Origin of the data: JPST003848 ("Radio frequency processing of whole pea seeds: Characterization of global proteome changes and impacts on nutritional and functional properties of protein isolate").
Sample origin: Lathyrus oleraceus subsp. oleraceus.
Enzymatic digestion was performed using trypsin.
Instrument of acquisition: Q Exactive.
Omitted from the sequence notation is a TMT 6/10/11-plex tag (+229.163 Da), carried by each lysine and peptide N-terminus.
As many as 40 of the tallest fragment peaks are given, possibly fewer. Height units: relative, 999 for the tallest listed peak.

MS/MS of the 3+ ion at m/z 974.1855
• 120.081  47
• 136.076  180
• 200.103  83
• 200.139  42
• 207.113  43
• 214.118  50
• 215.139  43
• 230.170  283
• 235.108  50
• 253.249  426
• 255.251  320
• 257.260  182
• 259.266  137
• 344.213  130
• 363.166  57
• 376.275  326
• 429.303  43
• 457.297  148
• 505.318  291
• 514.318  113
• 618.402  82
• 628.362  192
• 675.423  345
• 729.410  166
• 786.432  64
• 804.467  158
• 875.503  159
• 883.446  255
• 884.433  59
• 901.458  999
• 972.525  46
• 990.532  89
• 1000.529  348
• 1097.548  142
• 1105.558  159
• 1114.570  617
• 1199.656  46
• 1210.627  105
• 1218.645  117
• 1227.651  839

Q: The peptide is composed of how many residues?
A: 23 amino acid residues.

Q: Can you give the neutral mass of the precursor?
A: Subtract 1.00728 from the m/z and multiply the result by 3: 2919.535 Da.

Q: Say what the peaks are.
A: 136.076 [immonium Y]; 200.103 [AQ internal]; 207.113 [YA-CO internal]; 214.118 [VN internal]; 230.170 [intact tag]; 235.108 [YA internal]; 344.213 [b1]; 363.166 [YAQ internal]; 376.275 [y1]; 429.303 [a2]; 457.297 [b2]; 505.318 [y2]; 514.318 [b3]; 618.402 [y3]; 628.362 [b4]; 675.423 [y4]; 729.410 [b5]; 786.432 [b6]; 804.467 [y5]; 875.503 [y6]; 883.446 [b7-H2O]; 884.433 [b7-NH3]; 901.458 [b7]; 972.525 [y7-H2O]; 990.532 [y7]; 1000.529 [b8]; 1097.548 [b9-NH3]; 1105.558 [y8]; 1114.570 [b9]; 1199.656 [a10]; 1210.627 [b10-NH3]; 1218.645 [y9]; 1227.651 [b10]

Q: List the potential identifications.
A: NIGNTGDVNLYAQLIDDAEGLEK
Conf.: almost certain
Other contenders: none in contention

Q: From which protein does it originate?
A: Importin subunit alpha (KIW84_064111, A0A9D5A8N7, Pisum sativum), residues 449 to 471.

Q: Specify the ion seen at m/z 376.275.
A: m/z 376.275 represents y1, namely the last residue (K), charge 1+.